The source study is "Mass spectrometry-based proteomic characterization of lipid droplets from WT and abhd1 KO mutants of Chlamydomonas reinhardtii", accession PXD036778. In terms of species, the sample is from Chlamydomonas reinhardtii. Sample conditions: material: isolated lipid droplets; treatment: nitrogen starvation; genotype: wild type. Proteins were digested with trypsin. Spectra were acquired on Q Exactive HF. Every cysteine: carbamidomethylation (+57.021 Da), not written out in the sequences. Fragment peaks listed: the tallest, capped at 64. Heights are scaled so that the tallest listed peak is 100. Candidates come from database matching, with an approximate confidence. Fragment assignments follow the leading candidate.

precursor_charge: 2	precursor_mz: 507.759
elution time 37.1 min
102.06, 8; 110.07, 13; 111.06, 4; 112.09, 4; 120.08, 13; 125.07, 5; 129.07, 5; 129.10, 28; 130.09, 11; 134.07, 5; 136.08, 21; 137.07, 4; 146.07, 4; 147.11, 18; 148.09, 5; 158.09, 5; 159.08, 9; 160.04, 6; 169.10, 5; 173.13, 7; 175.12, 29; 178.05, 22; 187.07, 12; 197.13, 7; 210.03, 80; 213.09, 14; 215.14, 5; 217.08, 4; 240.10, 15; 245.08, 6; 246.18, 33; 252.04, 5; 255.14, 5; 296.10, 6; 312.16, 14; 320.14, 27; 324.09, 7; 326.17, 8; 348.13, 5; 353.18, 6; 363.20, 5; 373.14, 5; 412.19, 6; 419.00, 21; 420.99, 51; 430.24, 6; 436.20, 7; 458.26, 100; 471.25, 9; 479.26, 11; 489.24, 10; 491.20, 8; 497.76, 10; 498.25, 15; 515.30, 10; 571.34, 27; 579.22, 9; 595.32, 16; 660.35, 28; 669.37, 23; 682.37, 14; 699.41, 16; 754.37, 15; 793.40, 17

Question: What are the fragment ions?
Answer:
y1+	147.11
y2+	246.18
y4+	458.26
y5+	571.34
y6+	699.41
b2+	187.07
y1-H2O+	129.10
y1-NH3+	130.09
a2+	159.08
PDV internal	312.16
LPD internal	326.17
immonium E	102.06

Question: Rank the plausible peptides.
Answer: ADEQLPDVK
Confidence: high

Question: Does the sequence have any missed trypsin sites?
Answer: No missed cleavages.

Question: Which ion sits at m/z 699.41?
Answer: That peak, m/z 699.41, is y6+: the last 6 residues (QLPDVK), charge 1+.

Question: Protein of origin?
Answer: Putative sphingomylinase (SM, Q0ZAI8), residues 145 to 153.

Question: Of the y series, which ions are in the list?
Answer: y1, y2, y4, y5 and y6.